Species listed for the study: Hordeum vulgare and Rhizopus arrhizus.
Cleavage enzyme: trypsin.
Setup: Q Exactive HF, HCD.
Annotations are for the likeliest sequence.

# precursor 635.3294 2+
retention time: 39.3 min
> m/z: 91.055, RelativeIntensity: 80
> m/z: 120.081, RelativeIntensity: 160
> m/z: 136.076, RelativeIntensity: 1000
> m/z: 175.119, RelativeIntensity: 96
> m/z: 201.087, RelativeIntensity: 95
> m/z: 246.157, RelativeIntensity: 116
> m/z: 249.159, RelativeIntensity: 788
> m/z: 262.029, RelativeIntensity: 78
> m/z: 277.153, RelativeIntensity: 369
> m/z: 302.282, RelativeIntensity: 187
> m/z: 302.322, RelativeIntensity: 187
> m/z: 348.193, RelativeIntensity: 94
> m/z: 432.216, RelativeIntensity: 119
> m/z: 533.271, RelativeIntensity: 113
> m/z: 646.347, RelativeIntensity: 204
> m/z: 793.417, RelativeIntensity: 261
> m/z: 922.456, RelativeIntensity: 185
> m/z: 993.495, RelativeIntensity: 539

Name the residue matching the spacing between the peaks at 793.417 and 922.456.
The observed gap, 129.039, agrees with the residue mass of glutamate (E), 129.043.

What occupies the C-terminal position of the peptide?
Arginine, symbol R.

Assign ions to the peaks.
120.081 is imm(F); 136.076 is imm(Y); 175.119 is y1; 201.087 is int AE; 246.157 is y2; 249.159 is a2; 277.153 is b2; 348.193 is b3; 432.216 is y4; 533.271 is y5; 646.347 is y6; 793.417 is y7; 922.456 is y8; 993.495 is y9

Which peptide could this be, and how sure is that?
{"YLAEFLTGEAR": "99%"}

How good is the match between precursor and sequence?
That is an error of +3.3 ppm, since the calculated m/z is 635.3273.